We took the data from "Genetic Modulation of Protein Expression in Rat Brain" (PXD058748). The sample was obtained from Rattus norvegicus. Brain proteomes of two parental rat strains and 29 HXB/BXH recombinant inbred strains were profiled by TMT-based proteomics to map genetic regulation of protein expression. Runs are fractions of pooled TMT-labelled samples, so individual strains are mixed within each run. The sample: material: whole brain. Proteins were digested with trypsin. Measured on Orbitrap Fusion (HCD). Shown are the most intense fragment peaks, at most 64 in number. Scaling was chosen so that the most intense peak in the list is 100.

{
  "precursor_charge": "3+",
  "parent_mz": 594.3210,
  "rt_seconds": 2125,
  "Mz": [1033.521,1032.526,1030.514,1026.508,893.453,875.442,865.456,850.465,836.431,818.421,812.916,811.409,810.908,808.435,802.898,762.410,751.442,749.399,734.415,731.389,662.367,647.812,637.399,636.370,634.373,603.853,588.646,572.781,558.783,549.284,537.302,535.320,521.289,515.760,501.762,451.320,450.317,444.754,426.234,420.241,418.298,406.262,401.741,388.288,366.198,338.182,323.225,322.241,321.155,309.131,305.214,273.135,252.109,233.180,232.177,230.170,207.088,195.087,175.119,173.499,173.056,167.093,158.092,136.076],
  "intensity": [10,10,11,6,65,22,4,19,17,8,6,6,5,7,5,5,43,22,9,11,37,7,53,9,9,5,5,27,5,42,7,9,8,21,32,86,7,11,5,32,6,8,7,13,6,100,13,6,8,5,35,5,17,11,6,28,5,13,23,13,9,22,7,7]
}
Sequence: (+304.21)-DELSSGHNWK(+304.21)
Conf.: very high
Modifications: a TMTpro tag on the N-terminus and a TMTpro tag on K10 | Molecular formula: C66[13C]14H123N17[15N]4O24 | Precursor error: +0.6 ppm | Share of listed intensity explained: 59% | Cleavages seen: 9 of 9 | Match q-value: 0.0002 | Residues the ladder does not order: none
Annotation: 451.320: y1+; 893.453: b6+; 637.399: y2+; 751.442: y3+; 549.284: b2+; 662.367: b3+; 305.214: cleaved tag; 420.241: b1+; 572.781: b8++; 875.442: b6-H2O+; 167.093: int(GH-CO); 749.399: b4+; 515.760: b7++; 836.431: b5+; 252.109: int(HN); 195.087: int(GH); 444.754: y4++; 1030.514: b7+; 731.389: b4-H2O+; 734.415: y3-NH3+; 634.373: a3+; 818.421: b5-H2O+; 521.289: a2+; 808.435: a5+; 309.131: int(GHN); 588.646: prec-NH3+++; 865.456: a6+